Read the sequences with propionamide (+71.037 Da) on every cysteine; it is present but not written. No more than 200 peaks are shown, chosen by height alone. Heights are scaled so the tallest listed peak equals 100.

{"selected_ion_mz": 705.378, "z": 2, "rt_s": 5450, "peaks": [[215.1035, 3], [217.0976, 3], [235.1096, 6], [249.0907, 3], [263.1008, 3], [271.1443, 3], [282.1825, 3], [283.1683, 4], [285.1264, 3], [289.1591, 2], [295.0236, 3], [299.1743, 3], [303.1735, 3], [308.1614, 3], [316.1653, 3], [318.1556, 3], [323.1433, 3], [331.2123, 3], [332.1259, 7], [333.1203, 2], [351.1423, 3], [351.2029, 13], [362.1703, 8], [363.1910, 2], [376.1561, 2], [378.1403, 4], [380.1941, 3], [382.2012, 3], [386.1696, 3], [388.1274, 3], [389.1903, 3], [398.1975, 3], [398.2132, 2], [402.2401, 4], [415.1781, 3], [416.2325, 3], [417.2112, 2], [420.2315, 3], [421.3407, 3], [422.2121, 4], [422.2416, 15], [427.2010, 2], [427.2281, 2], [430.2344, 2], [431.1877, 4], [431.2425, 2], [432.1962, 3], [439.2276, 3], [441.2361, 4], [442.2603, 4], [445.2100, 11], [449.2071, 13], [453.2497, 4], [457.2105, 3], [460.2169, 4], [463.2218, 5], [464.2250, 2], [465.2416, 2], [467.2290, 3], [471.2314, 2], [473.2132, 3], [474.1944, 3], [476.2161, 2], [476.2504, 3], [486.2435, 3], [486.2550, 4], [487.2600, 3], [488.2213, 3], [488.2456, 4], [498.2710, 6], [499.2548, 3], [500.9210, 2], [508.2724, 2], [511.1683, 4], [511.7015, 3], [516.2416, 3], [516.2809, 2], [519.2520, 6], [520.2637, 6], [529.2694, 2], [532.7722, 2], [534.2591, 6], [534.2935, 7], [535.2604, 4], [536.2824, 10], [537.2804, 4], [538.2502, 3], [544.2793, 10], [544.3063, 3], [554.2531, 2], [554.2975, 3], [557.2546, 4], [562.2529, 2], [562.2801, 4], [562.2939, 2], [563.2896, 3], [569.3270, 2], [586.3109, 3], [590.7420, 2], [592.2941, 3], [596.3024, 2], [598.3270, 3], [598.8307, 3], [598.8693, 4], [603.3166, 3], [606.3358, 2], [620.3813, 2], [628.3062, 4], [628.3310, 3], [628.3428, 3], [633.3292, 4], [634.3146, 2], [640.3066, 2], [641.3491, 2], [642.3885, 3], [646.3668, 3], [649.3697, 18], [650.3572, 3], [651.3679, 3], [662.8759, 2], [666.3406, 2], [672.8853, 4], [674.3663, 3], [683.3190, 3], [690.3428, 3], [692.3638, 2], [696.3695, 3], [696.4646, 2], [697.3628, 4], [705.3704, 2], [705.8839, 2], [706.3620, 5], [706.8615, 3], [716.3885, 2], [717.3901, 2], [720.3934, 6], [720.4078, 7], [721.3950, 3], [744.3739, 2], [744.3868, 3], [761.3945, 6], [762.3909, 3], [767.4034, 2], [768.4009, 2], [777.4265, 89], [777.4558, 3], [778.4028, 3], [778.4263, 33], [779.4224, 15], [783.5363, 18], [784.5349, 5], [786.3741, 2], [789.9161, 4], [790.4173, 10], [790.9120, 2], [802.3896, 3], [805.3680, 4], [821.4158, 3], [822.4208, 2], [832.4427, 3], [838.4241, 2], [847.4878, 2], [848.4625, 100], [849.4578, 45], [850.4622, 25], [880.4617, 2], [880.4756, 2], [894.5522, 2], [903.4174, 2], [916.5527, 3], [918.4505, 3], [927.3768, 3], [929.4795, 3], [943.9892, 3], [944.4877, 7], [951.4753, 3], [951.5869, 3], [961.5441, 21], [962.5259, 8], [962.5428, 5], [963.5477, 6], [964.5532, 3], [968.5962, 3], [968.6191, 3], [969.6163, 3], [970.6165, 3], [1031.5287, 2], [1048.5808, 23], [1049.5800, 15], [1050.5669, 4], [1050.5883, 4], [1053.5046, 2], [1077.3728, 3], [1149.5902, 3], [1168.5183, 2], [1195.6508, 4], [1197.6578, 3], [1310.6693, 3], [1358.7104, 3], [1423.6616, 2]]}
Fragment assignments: 351.2029 [y3+], 422.2416 [y4+], 536.2824 [y5+], 649.3697 [y6+], 720.4078 [y7+], 777.4265 [y8+], 848.4625 [y9+], 961.5441 [y10+], 1048.5808 [y11+], 1195.6508 [y12+], 598.3270 [y12++], 1310.6693 [y13+], 215.1035 [b2+], 362.1703 [b3+], 449.2071 [b4+], 562.2801 [b5+], 633.3292 [b6+], 690.3428 [b7+], 761.3945 [b8+], 519.2520 [y5-NH3+], 516.2809 [y11-NH3++], 431.1877 [b4-H2O+], 544.2793 [b5-H2O+], 534.2935 [a5+], 696.3695 [p-H2O++], 217.0976 [internal FS-H2O], 235.1096 [internal FS], 263.1008 [internal DF], 299.1743 [internal ALN], 463.2218 [internal DFSL], 464.2250 [internal DFSL 13C], 598.8307 [y12++ 13C], 762.3909 [b8+ 13C], 778.4263 [y8+ 13C], 779.4224 [y8+ 13C2], 962.5428 [y10+ 13C], 963.5477 [y10+ 13C2], 964.5532 [y10+ 13C3], 1049.5800 [y11+ 13C], 1050.5883 [y11+ 13C2]
Best candidate: VDFSLAGALNAGFK
Conf.: very strong
Not ruled out: n/a
Modifications: none
Elemental formula: C65H100N16O19
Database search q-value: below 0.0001
Protein's organism: Homo sapiens
Observed mass: 1408.741 Da
Order not shown by the fragments: G12-K14

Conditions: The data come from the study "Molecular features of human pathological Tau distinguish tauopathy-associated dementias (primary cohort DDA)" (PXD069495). The origin of the sample is Homo sapiens. The sample was digested using trypsin. Acquired on timsTOF Pro.